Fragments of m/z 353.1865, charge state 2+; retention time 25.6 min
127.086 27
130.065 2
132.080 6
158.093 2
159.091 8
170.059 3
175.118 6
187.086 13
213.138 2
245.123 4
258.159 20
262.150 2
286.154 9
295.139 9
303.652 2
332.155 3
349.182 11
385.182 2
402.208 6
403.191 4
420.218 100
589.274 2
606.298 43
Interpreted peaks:
m/z 175.118: y1 +R
m/z 262.150: y2 +S
m/z 349.182: y3 +S
m/z 420.218: y4 +A
m/z 606.298: y5 +W
m/z 303.652: y5^2
m/z 286.154: b2 +VW
m/z 158.093: y1-NH3
m/z 245.123: y2-NH3
m/z 332.155: y3-NH3
m/z 402.208: y4-H2O
m/z 403.191: y4-NH3
m/z 589.274: y5-NH3
m/z 295.139: y5-NH3^2
m/z 258.159: a2
m/z 159.091: imm(W)
Candidate peptides: {"VWASSR": "near certain, 99%"}
Modifications: none
Molecular formula: C31H48N10O9
Precursor error: -3.0 ppm
Intensity explained: 81%
Protein match: Intron Large complex component GCFC2 (GCFC2, P16383)
Residues: 70-75
Protein's organism: Homo sapiens
Neutral mass: 704.358 Da
Order taken from the database: none

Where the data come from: The sample was prepared from Homo sapiens. Cleaved with trypsin. Fragmented by HCD.